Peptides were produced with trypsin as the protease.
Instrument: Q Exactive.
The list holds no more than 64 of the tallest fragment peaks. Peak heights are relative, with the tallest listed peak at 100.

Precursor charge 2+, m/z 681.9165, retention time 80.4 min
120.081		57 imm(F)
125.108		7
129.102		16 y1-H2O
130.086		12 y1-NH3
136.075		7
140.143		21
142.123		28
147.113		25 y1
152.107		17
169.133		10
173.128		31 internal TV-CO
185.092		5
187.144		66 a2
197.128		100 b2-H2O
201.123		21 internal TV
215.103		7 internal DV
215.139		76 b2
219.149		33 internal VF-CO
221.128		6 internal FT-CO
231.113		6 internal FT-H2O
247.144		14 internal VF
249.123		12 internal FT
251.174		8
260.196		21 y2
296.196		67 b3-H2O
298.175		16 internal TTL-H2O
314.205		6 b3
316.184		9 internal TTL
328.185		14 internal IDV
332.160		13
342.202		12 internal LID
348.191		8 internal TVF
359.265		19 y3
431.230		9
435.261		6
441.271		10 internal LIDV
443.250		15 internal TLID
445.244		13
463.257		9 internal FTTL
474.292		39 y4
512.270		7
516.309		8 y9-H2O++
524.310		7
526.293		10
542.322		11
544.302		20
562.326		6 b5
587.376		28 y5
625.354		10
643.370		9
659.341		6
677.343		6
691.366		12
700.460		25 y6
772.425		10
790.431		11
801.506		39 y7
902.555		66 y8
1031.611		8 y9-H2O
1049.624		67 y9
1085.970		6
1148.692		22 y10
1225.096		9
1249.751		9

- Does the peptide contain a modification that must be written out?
  No, none to report.

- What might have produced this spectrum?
  LTVFTTLIDVIK (99%)